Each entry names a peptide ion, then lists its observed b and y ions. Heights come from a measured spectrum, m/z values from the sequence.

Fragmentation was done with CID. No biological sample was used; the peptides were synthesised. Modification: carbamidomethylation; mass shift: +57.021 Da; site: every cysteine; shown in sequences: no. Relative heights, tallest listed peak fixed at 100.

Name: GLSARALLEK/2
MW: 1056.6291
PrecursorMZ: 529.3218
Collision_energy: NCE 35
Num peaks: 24
171.113 3 b2
243.145 2 b5 2+
258.145 26 b3
276.155 16 y2
278.664 1 b6 2+
329.182 1 b4
335.206 1 b7 2+
365.235 1 y6 2+
389.239 18 y3
391.748 1 b8 2+
400.753 4 y7 2+
444.269 30 y8 2+
456.269 1 b9 2+
485.283 10 b5
500.811 17 y9 2+
502.324 7 y4
556.320 5 b6
573.361 7 y5
669.404 39 b7
729.462 3 y6
782.488 87 b8
800.499 6 y7
887.531 20 y8
911.531 100 b9

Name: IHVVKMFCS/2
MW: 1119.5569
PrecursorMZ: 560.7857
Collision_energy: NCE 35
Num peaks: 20
225.147 1 b4 2+
251.150 51 b2
266.081 5 y2
336.646 1 y5 2+
350.219 33 b3
413.149 3 y3
428.249 1 b7 2+
435.714 1 y7 2+
449.287 8 b4
504.244 62 y8 2+
508.264 30 b8 2+
544.189 4 y4
577.382 1 b5
672.284 12 y5
708.423 4 b6
771.353 45 y6
855.491 9 b7
870.421 100 y7
1007.480 1 y8
1015.522 1 b8

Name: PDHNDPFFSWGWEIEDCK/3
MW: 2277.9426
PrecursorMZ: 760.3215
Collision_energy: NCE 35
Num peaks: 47
276.110 4 y4 2+
290.112 2 b5 2+
307.143 23 y2
332.652 6 y5 2+
338.638 1 b6 2+
350.146 3 b3
397.173 3 y6 2+
412.172 3 b7 2+
422.170 24 y3
464.189 4 b4
485.706 20 b8 2+
490.213 12 y7 2+
518.724 10 y8 2+
529.222 20 b9 2+
551.213 62 y4
579.216 31 b5
611.763 31 y9 2+
622.262 31 b10 2+
650.773 21 b11 2+
655.280 32 y10 2+
664.297 65 y5
676.269 7 b6
728.814 29 y11 2+
743.812 70 b12 2+
793.340 67 y6
802.348 3 y12 2+
808.334 72 b13 2+
823.337 16 b7
850.874 48 y13 2+
864.876 69 b14 2+
908.388 5 y14 2+
929.397 51 b15 2+
965.409 4 y15 2+
970.405 26 b8
979.419 51 y7
986.910 60 b16 2+
1033.939 5 y16 2+
1036.440 100 y8
1057.437 20 b9
1066.926 23 b17 2+
1091.452 1 y17 2+
1222.520 14 y9
1243.517 12 b10
1300.538 9 b11
1309.552 19 y10
1456.620 1 y11
1603.689 1 y12

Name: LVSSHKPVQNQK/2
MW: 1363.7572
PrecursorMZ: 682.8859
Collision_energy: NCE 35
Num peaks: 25
213.160 2 b2
387.224 2 b4
389.214 9 y3
421.248 1 y7 2+
489.778 8 y8 2+
517.273 5 y4
524.283 18 b5
533.294 12 y9 2+
545.804 2 b10 2+
576.810 40 y10 2+
609.833 11 b11 2+
616.341 2 y5
626.344 8 y11 2+
652.378 56 b6
713.394 100 y6
749.430 1 b7
841.489 26 y7
848.499 5 b8
976.557 7 b9
978.548 13 y8
1065.580 3 y9
1090.600 16 b10
1152.612 13 y10
1218.659 2 b11
1251.680 2 y11

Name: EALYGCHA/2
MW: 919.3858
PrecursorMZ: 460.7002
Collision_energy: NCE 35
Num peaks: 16
201.087 4 b2
227.114 2 y2
304.118 5 y5 2+
314.171 4 b3
360.660 18 y6 2+
387.145 9 y3
396.179 1 y7 2+
416.176 1 b7 2+
444.166 100 y4
477.234 2 b4
534.256 1 b5
607.229 42 y5
694.286 1 b6
720.313 7 y6
791.350 1 y7
831.345 1 b7

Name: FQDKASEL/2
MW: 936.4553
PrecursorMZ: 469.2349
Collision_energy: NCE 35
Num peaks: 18
132.102 1 y1
260.132 2 b4 2+
261.145 2 y2
276.134 43 b2
331.671 1 y6 2+
339.166 1 b6 2+
348.177 3 y3
391.161 6 b3
395.701 6 y7 2+
403.688 35 b7 2+
419.214 2 y4
519.256 3 b4
547.309 7 y5
590.293 5 b5
662.336 100 y6
677.325 12 b6
790.394 6 y7
806.368 40 b7

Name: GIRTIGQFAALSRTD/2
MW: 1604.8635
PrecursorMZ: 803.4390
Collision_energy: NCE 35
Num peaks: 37
235.092 1 y2
327.214 13 b3
367.196 2 y7 2+
391.194 5 y3
428.262 7 b4
437.251 1 b8 2+
440.730 2 y8 2+
472.769 2 b9 2+
478.226 14 y4
504.759 1 y9 2+
508.288 3 b10 2+
533.270 1 y10 2+
541.346 6 b5
564.830 3 b11 2+
591.310 11 y5
598.367 7 b6
608.346 5 b12 2+
640.336 1 y12 2+
662.347 19 y6
686.396 100 b13 2+
718.386 20 y13 2+
726.426 20 b7
733.384 17 y7
736.920 62 b14 2+
774.928 29 y14 2+
873.494 11 b8
880.452 24 y8
944.531 21 b9
1008.511 12 y9
1015.568 32 b10
1065.532 57 y10
1128.652 40 b11
1178.616 25 y11
1215.684 11 b12
1279.664 38 y12
1371.786 1 b13
1435.765 1 y13

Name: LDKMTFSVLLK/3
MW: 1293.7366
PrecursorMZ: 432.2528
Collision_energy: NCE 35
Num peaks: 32
147.113 3 y1
179.110 1 b3 2+
187.144 4 y3 2+
229.118 7 b2
236.678 4 y4 2+
244.631 2 b4 2+
260.197 7 y2
280.194 10 y5 2+
295.154 4 b5 2+
353.729 12 y6 2+
357.213 2 b3
368.689 14 b6 2+
373.281 33 y3
404.252 4 y7 2+
412.205 7 b7 2+
461.739 3 b8 2+
469.773 1 y8 2+
472.349 22 y4
488.254 2 b4
518.281 3 b9 2+
533.820 40 y9 2+
559.381 56 y5
574.823 1 b10 2+
589.301 9 b5
591.334 100 y10 2+
706.450 9 y6
736.370 9 b6
807.497 3 y7
823.402 4 b7
922.470 2 b8
938.538 2 y8
1035.554 1 b9

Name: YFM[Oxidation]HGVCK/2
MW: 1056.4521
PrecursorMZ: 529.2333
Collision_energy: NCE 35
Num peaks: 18
232.120 2 y4 2+
298.120 3 b4 2+
307.143 13 y2
311.139 16 b2
374.167 19 y6 2+
376.165 5 b6 2+
406.212 12 y3
447.702 40 y7 2+
456.181 14 b7 2+
458.174 17 b3
463.233 53 y4
595.233 13 b4
600.292 100 y5
652.255 10 b5
747.328 45 y6
751.323 26 b6
894.396 7 y7
911.354 28 b7